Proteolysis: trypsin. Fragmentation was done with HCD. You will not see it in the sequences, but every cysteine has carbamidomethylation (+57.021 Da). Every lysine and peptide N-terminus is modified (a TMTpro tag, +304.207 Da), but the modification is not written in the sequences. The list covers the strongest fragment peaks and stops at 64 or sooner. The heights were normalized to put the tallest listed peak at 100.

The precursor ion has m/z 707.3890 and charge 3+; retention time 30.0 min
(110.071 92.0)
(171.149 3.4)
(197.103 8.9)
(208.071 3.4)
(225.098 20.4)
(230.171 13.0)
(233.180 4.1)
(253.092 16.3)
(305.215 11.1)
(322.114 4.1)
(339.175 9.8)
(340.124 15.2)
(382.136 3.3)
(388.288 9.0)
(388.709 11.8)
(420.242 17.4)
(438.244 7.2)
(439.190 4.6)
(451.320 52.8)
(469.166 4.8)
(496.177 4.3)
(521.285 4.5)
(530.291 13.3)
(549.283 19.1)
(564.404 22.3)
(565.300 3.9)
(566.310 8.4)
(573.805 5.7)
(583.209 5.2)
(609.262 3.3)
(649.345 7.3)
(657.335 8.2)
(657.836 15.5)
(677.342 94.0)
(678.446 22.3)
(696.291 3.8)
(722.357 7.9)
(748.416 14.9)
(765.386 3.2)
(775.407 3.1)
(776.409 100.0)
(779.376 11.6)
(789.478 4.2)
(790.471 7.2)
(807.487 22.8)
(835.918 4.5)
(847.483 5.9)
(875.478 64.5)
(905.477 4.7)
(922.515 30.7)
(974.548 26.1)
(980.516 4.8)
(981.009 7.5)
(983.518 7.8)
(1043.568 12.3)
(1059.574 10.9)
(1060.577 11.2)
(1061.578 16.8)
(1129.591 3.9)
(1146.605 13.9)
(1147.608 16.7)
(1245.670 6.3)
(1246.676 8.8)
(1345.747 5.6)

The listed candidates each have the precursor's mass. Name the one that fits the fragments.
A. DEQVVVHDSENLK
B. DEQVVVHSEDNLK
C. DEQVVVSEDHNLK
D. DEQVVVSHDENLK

Choose D, DEQVVVSHDENLK. b and y ions matched: 14 for A, 13 for B, 15 for C and 18 for D.

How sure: confident
Assigned peaks:
776.409 → b4+
677.342 → b3+
110.071 → immonium H
875.478 → b5+
451.320 → y1+
922.515 → y5+
974.548 → b6+
807.487 → y4+
564.404 → y2+
678.446 → y3+
225.098 → int. SH
549.283 → b2+
420.242 → b1+
1061.578 → b7+
1147.608 → y7+ 13C
253.092 → int. HD
340.124 → int. SHD
748.416 → a4+
1146.605 → y7+
530.291 → y6++
1043.568 → b7-H2O+
1060.577 → parent++
305.215 → intact tag
1059.574 → y6+
197.103 → int. SH-CO
1246.676 → y8+ 13C
657.335 → b9++
649.345 → a3+
1245.670 → y8+
847.483 → a5+
573.805 → y7++
469.166 → int. SHDE
439.190 → int. VSHD
521.285 → a2+
496.177 → int. HDEN
789.478 → y4-H2O+
322.114 → int. SHD-H2O
382.136 → int. HDE